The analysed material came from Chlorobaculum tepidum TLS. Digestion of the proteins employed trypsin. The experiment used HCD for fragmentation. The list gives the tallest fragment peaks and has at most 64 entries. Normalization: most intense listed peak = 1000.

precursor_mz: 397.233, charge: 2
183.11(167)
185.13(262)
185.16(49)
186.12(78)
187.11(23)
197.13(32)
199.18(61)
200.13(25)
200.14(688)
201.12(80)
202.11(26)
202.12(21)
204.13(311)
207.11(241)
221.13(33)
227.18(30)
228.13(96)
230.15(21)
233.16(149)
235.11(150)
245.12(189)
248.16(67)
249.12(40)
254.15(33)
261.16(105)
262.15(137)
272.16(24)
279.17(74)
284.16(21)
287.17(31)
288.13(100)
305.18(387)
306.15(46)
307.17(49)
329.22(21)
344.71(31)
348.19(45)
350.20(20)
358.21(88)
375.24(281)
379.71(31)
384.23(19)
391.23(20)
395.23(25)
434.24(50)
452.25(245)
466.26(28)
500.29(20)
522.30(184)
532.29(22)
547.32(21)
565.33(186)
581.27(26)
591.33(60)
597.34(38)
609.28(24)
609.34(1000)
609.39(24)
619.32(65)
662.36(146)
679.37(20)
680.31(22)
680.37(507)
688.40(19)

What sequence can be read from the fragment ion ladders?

Precursor at m/z 397.233 and 2+, hence neutral mass 792.451 Da.

y ladder (C-terminus first), start = water + proton (19.018):
y2 262.15: +243.13 = a mass that would fit D + K, or R + S
y3 375.24: +113.09 = L/I
y4 522.30: +147.06 = F
y5 609.34: +87.04 = S
y6 680.37: +71.03 = A
Going from the last y ion to the whole peptide (MH+): 113.09 = L/I

b series, read from the N-terminus, beginning at a proton (1.007):
b2 185.13: +184.12 = a mass that would fit A + L/I
b3 272.16: +87.03 = S

Sequence with mass gaps: LASFL[243.13 Da]. L is written for L/I.

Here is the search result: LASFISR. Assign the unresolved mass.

243.13 Da is SR, whose residues add up to 243.133.
Calculated mass 792.449 Da; observed 792.451 Da.

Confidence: 99%
Annotation: {"IS-H2O internal": 183.11, "b2": 185.13, "IS internal": 201.12, "SF-CO internal": 207.11, "FI-CO internal": 233.16, "SF internal": 235.11, "y2-NH3": 245.12, "b3-H2O": 254.15, "FI internal": 261.16, "y2": 262.15, "b3": 272.16, "ASF-H2O internal": 288.13, "ASF internal": 306.15, "SFI internal": 348.19, "y3-NH3": 358.21, "y3": 375.24, "y4": 522.30, "y5-H2O": 591.33, "y5": 609.34, "y6-H2O": 662.36, "y6": 680.37}